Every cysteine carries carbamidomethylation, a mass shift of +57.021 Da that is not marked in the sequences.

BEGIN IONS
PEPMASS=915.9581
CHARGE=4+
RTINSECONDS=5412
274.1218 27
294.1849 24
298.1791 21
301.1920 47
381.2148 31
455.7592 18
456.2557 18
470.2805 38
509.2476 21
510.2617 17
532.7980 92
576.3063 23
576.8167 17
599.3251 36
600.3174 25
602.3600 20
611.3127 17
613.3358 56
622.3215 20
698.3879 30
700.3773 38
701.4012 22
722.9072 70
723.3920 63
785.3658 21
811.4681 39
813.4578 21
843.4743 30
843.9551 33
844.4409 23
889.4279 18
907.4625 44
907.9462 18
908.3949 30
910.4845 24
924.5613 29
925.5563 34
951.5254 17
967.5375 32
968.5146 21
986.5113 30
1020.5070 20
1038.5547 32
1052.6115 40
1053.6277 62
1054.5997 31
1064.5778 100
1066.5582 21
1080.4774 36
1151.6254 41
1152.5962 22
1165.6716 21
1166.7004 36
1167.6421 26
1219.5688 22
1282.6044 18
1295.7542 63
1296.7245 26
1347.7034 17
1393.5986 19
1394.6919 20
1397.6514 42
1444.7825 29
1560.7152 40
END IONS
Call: AMVADNSLYDPESPVTPSTPGSPPVSPGPLSPGGTPGK
Posterior probability: 0.90
Modified residues: none
Calculated mass: 3659.7665 Da
Precursor error: +10.0 ppm
Explained intensity: 39%
Bond coverage: 12 of 37
Species: Homo sapiens
Fragment matches:
294.1849  int(PPV)
298.1791  int(PVT)
301.1920  y3
381.2148  int(SPPV)
455.7592  y10++
510.2617  int(PESPV)
532.7980  y12++
576.3063  y13++
611.3127  int(PESPVT)
613.3358  y7
700.3773  y8
722.9072  y16++
785.3658  b8-NH3
813.4578  y9
910.4845  y10
967.5375  y11
1064.5778  y12
1080.4774  b10
1151.6254  y13
1347.7034  y15
1393.5986  b13
1444.7825  y16

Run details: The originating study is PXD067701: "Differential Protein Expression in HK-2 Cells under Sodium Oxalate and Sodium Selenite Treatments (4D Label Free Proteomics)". The sample was taken from Homo sapiens. Experimental condition: strain: HK-2; material: cells. The digesting enzyme was trypsin. How were the spectra acquired? On Q Exactive, using HCD.